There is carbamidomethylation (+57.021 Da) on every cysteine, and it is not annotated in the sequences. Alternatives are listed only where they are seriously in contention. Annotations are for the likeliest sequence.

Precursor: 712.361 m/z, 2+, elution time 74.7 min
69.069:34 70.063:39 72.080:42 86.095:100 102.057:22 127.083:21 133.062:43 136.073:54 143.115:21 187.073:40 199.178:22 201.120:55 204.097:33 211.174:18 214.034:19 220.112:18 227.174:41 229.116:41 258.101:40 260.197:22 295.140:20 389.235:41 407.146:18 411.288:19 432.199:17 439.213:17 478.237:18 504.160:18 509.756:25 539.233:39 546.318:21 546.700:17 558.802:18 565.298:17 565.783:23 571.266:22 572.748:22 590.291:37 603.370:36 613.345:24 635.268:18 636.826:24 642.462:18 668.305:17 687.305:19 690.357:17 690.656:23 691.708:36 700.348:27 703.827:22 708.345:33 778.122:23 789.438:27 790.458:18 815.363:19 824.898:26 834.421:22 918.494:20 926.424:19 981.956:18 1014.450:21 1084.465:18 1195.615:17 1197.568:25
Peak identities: 260.197: y2 +LK; 389.235: y3 +E; 603.370: y5 +TI; 789.438: y6 +W; 918.494: y7 +E; 1195.615: y9 +YN; 229.116: b2 +DL; 635.268: b5 +YNE; 201.120: a2; 86.095: immonium L/I; 136.073: immonium Y
Assignment: DLYNEWTIELK (prob. 0.99)
Molecular formula: C66H98N14O21 | Theoretical neutral mass: 1422.7031 Da | Share of listed intensity explained: 25% | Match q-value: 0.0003

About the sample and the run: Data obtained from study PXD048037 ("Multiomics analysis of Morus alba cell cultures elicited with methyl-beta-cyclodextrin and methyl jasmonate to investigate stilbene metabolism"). Biological source: Morus alba. Sample details: material: suspension culture cells; extract: total protein, phenol extraction, tryptic digest. Digestion was done with trypsin. Acquired on 6550 iFunnel Q-TOF LC/MS with CID.